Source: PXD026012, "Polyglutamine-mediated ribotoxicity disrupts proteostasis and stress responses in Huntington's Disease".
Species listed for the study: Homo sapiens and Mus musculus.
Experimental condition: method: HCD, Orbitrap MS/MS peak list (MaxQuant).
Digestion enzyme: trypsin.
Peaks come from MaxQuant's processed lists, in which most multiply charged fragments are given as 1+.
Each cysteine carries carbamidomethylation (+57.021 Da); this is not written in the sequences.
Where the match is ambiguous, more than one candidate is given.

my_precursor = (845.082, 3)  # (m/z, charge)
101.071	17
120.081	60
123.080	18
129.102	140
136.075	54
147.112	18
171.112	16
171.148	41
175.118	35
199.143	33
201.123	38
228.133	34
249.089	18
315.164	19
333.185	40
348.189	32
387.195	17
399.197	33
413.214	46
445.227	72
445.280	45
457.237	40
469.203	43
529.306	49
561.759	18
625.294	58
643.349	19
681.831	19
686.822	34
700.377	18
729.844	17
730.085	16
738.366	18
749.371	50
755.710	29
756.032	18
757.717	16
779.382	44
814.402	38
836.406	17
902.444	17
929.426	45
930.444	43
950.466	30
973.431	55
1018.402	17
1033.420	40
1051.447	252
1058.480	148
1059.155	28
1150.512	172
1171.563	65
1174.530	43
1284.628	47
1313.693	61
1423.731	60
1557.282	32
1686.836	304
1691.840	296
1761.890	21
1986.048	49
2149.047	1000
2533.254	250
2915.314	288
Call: M(+15.99)TPKFDSNNVVLIEDNGNPVGTR
Estimated probability: 0.99
Runners-up: none found
Molecular formula: C107H173N31O38S | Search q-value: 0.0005 | From protein: Large ribosomal subunit protein uL14m (Mrpl14, Q9D1I6) | Organism: Mus musculus | Measured neutral mass: 2532.224 Da
Assigned peaks: y1 = 175.12, y3 = 333.19, y5 = 529.31, y6 = 643.35, y10 = 1058.48, y11 = 1171.56, b2 = 249.09, b8^2+ = 469.20, b9 = 1051.45, b10 = 1150.51, b11^2+ = 625.29, b12^2+ = 681.83, y8-17^2+ = 399.20, imm F = 120.08